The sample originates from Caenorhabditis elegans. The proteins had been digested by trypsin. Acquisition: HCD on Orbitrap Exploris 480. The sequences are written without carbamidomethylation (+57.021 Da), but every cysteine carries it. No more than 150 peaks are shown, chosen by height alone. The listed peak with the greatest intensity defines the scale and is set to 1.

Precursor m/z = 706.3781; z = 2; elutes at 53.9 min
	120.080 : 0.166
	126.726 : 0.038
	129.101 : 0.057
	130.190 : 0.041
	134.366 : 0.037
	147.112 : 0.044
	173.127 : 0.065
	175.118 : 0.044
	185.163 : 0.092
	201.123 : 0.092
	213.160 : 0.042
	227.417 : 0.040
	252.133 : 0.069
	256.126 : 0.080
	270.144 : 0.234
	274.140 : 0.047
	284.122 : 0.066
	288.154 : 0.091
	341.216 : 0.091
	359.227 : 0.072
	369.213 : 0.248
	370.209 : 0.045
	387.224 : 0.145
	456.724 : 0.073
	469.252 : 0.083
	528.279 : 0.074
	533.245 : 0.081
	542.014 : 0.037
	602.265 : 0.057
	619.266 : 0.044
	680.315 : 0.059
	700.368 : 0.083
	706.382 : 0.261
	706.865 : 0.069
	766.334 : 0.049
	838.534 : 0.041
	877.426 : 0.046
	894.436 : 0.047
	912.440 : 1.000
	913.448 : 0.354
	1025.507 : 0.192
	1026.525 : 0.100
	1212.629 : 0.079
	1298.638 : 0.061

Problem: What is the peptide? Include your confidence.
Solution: LSSVIPDTASFFK
Certainty: firm

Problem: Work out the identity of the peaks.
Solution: 120.080 = imm. F, 129.101 = y1-H2O+, 147.112 = y1+, 173.127 = a2+, 185.163 = VI-CO internal, 201.123 = b2+, 213.160 = VI internal, 256.126 = SSV-H2O internal, 270.144 = b3-H2O+, 274.140 = SSV internal, 288.154 = b3+, 359.227 = a4+, 369.213 = b4-H2O+, 387.224 = b4+, 456.724 = y8++, 528.279 = y4+, 619.266 = PDTASF internal, 700.368 = y6+, 894.436 = y8-H2O+, 912.440 = y8+, 913.448 = y8+ isotope, 1298.638 = y12+

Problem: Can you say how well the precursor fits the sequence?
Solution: Against the calculated m/z of 706.3770, the error is +1.5 ppm.

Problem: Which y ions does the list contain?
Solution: y1, y4, y6, y8 and y12.